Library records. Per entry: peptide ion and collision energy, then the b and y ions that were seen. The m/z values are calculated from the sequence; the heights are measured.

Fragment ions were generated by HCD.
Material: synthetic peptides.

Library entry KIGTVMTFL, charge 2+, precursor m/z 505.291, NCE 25
132.102:85 (y1),
242.186:4 (b2),
279.170:84 (y2),
299.208:2 (b3),
315.686:1 (b6²⁺),
366.210:12 (b7²⁺),
380.218:15 (y3),
400.255:5 (b4),
439.744:6 (b8²⁺),
499.324:17 (b5),
511.258:9 (y4),
610.327:3 (y5),
630.364:32 (b6),
731.412:100 (b7),
768.396:2 (y7),
878.480:100 (b8)

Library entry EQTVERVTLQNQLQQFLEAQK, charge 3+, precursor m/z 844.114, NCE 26
147.113:25 (y1),
258.108:27 (b2),
275.171:17 (y2),
346.208:54 (y3),
359.156:8 (b3),
472.246:7 (b8²⁺),
475.251:49 (y4),
496.264:6 (y8²⁺),
528.788:5 (b9²⁺),
552.806:7 (y9²⁺),
588.335:37 (y5),
592.817:12 (b10²⁺),
616.835:3 (y10²⁺),
649.839:17 (b11²⁺),
673.857:6 (y11²⁺),
713.868:55 (b12²⁺),
735.404:50 (y6),
737.886:5 (y12²⁺),
743.368:7 (b6),
770.410:20 (b13²⁺),
794.428:3 (y13²⁺),
834.439:5 (b14²⁺),
842.437:16 (b7),
844.952:34 (y14²⁺),
863.462:64 (y7),
898.469:10 (b15²⁺),
943.484:24 (b8),
972.003:9 (b16²⁺),
991.521:100 (y8),
1028.545:14 (b17²⁺),
1037.058:13 (y17²⁺),
1056.568:36 (b9),
1086.592:17 (y18²⁺),
1104.605:63 (y9),
1137.116:57 (y19²⁺),
1184.627:40 (b10),
1232.663:10 (y10),
1298.670:17 (b11),
1346.706:23 (y11),
1426.729:11 (b12),
1474.765:4 (y12),
1539.812:15 (b13)

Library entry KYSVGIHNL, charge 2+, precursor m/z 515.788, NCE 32
132.102:14 (y1),
246.145:22 (y2),
292.166:18 (b2),
383.204:100 (y3),
393.219:37 (b7²⁺),
450.240:29 (b8²⁺),
478.266:6 (b4),
496.288:4 (y4),
535.287:6 (b5),
553.309:33 (y5),
648.372:35 (b6),
652.378:20 (y6),
739.410:94 (y7),
785.430:24 (b7),
902.473:59 (y8)

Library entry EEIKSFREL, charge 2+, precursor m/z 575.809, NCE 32
132.102:1 (y1),
259.092:41 (b2),
372.177:3 (b3),
390.224:17 (y6²⁺),
417.246:4 (y3),
445.740:3 (b7²⁺),
446.766:18 (y7²⁺),
510.261:15 (b8²⁺),
511.287:4 (y8²⁺),
564.314:17 (y4),
651.346:100 (y5),
779.441:69 (y6),
892.525:26 (y7),
1021.568:1 (y8)

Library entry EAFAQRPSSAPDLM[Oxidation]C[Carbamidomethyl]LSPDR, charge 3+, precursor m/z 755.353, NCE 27
175.119:11 (y1),
201.087:18 (b2),
290.146:2 (y2),
348.155:6 (b3),
374.176:5 (y6²⁺),
387.199:36 (y3),
419.193:2 (b4),
447.694:12 (y7²⁺),
474.231:63 (y4),
487.738:3 (b9²⁺),
504.236:12 (y8²⁺),
523.257:5 (b10²⁺),
571.783:1 (b11²⁺),
587.315:28 (y5),
610.276:100 (y10²⁺),
629.297:8 (b12²⁺),
645.794:9 (y11²⁺),
685.839:10 (b13²⁺),
703.352:13 (b6),
747.345:59 (y6),
759.356:9 (b14²⁺),
781.353:8 (y14²⁺),
839.372:6 (b15²⁺),
859.403:12 (y15²⁺),
887.437:3 (b8),
894.381:32 (y7),
895.914:3 (b16²⁺),
923.433:20 (y16²⁺),
939.430:4 (b17²⁺),
958.951:35 (y17²⁺),
974.469:6 (b9),
1007.465:11 (y8),
1032.485:36 (y18²⁺),
1045.506:46 (b10),
1068.004:2 (y19²⁺),
1122.492:9 (y9),
1219.545:25 (y10),
1257.586:9 (b12),
1370.670:6 (b13),
1517.705:3 (b14)

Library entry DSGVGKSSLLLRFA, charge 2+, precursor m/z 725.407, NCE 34
203.066:7 (b2),
237.123:5 (y2),
260.088:34 (b3),
359.156:12 (b4),
393.224:19 (y3),
416.178:6 (b5),
506.309:20 (y4),
517.821:10 (y9²⁺),
544.273:2 (b6),
546.332:19 (y10²⁺),
595.866:7 (y11²⁺),
607.349:12 (b12²⁺),
619.393:21 (y5),
624.377:14 (y12²⁺),
631.305:7 (b7),
667.893:22 (y13²⁺),
680.883:3 (b13²⁺),
718.337:2 (b8),
732.477:14 (y6),
819.509:34 (y7),
831.421:2 (b9),
906.541:100 (y8),
944.505:2 (b10),
1034.636:16 (y9),
1057.589:1 (b11),
1091.657:70 (y10),
1190.726:3 (y11),
1247.747:2 (y12)

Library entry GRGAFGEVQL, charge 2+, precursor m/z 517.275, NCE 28
132.102:10 (y1),
260.160:14 (y2),
338.164:9 (b7²⁺),
359.229:2 (y3),
387.698:12 (b8²⁺),
451.728:3 (b9²⁺),
489.257:7 (b5),
546.278:6 (b6),
675.321:100 (b7),
774.389:53 (b8),
902.448:14 (b9)

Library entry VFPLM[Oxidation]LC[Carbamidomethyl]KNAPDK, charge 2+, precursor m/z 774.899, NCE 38
147.113:44 (y1),
247.144:30 (b2),
262.140:25 (y2),
344.197:9 (b3),
359.193:100 (y3),
416.703:4 (y7²⁺),
430.230:24 (y4),
473.245:8 (y8²⁺),
544.273:29 (y5),
546.762:24 (y9²⁺),
603.305:21 (y10²⁺),
604.316:3 (b5),
651.831:43 (y11²⁺),
672.367:23 (y6),
725.365:5 (y12²⁺),
832.398:44 (y7),
945.482:47 (y8),
1092.518:27 (y9),
1205.602:7 (y10),
1302.654:10 (y11)

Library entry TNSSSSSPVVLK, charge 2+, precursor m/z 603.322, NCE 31
147.113:12 (y1),
216.098:72 (b2),
260.197:20 (y2),
303.130:18 (b3),
359.265:15 (y3),
390.162:2 (b4),
458.334:1 (y4),
555.386:31 (y5),
642.419:20 (y6),
729.451:41 (y7),
816.483:73 (y8),
903.515:51 (y9),
990.547:100 (y10),
1104.589:2 (y11)

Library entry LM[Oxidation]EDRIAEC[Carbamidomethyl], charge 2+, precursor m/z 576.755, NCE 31
179.048:68 (y1),
261.127:22 (b2),
308.091:7 (y2),
379.128:6 (y3),
390.169:5 (b3),
648.313:12 (y5),
661.297:20 (b5),
763.340:21 (y6),
774.381:11 (b6),
845.419:22 (b7),
892.383:100 (y7),
974.461:40 (b8),
1039.418:26 (y8)